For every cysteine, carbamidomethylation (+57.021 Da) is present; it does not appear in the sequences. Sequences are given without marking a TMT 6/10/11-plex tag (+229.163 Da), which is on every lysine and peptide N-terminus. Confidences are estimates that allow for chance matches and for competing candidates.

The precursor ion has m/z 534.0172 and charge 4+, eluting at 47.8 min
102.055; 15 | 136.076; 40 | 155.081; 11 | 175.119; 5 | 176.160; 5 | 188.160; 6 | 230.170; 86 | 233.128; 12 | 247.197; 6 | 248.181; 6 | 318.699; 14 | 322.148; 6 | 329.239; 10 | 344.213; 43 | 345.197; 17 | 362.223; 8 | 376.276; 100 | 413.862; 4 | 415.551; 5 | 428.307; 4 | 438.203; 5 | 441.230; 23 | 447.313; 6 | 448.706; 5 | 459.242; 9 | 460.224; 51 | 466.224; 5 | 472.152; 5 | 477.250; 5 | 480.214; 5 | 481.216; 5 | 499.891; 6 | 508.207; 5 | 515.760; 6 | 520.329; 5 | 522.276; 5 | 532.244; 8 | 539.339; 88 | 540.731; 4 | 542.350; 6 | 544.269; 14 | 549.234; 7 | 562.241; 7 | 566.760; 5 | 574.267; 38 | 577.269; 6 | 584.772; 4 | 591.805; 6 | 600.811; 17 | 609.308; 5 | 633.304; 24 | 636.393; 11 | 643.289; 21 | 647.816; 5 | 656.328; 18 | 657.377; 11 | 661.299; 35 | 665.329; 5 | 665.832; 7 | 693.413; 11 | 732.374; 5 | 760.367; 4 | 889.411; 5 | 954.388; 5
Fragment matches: 376.276 y1, 539.339 y2, 230.170 tag ion, 460.224 b2, 136.076 Y immonium, 574.267 b3, 661.299 b4, 633.304 a4, 643.289 b4-H2O, 345.197 b1, 102.055 E immonium, 318.699 y3(2+), 636.393 y3, 155.081 int(GP), 693.413 y4, 515.760 y7(2+), 466.224 y6(2+), 889.411 b6, 732.374 a5, 760.367 b5
Peptide: DDNSVELTVAEGPYK + a calcium ion in place of two protons (+37.947 Da) (site open)
Reliability: good
Organism: Mus musculus

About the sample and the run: organism=Mus musculus. Sample conditions: strain: C57BL/6 background; material: tibialis anterior muscle; health: mixed: healthy and Duchenne muscular dystrophy models; multiplexed genotypes: wild type, mdx, mdx52 (3 mice each); fraction: IEF fraction 07. Cleaved with trypsin. The mass spectrometer used was Q Exactive, with HCD as the fragmentation method.